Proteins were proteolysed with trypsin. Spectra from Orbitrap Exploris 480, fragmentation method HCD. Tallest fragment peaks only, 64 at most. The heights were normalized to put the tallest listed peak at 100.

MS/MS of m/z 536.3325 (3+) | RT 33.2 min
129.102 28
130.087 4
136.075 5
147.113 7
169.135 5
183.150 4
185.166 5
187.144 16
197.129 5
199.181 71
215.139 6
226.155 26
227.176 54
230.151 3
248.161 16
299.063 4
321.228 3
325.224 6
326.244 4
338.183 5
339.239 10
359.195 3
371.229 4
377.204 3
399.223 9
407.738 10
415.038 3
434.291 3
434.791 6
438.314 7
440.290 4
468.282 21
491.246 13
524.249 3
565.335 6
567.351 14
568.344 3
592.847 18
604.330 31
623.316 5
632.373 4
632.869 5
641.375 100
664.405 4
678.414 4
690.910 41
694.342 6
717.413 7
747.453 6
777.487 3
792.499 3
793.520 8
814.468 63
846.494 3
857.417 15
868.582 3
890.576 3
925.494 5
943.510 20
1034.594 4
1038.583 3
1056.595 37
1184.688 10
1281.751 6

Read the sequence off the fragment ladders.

A precursor at m/z 536.3325 with charge 3+ means a neutral mass of 1605.976 Da.

From a start of water plus a proton (19.018), the y ions read from the C-terminal end:
y1 147.113: +128.095 = K
y2 248.161: +101.048 = T
y3 377.204: +129.043 = E
y4 491.246: +114.042 = N
y5 604.330: +113.084 = L/I
y6 717.413: +113.083 = L/I
y7 814.468: +97.055 = P
y8 943.510: +129.042 = E
y9 1056.595: +113.085 = L/I
y10 1184.688: +128.093 = K
y11 1281.751: +97.063 = P
The last y ion falls 325.23 short of MH+, which corresponds to a stretch that the mass alone does not identify

Start at 1.007 (a proton) and follow the b series from the N-terminus:
b2 227.176: +226.169 = tentatively L/I + L/I
b3 326.244: +99.068 = V
b 793.520: +467.276 = a stretch that the mass alone does not identify
b 890.576: +97.056 = P

Sequence with mass gaps: [226.169]VPKLEPLLNETK. L is written for L/I.

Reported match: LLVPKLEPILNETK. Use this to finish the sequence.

226.169 = LL (calculated 226.168)
Peptide mass: 1605.971 Da (calculated).

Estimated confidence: confident, 99%
Annotation:
y1 147.11
y2 248.16
y3 377.20
y4 491.25
y5 604.33
y6 717.41
y7 814.47
y7²⁺ 407.74
y8 943.51
y9 1056.60
y10 1184.69
y10²⁺ 592.85
y11 1281.75
y11²⁺ 641.38
y12²⁺ 690.91
y13²⁺ 747.45
b2 227.18
b3 326.24
b7 793.52
b8 890.58
y1-H2O 129.10
y1-NH3 130.09
y2-H2O 230.15
y3-H2O 359.20
y7-NH3²⁺ 399.22
y8-H2O 925.49
y9-H2O 1038.58
y11-H2O²⁺ 632.37
a2 199.18
internal-VP-CO 169.14
internal-VP 197.13
internal-PK 226.16
internal-VPK 325.22
internal-PKL 339.24
internal-KLE 371.23
internal-PKLE 468.28
internal-PKLEP 565.34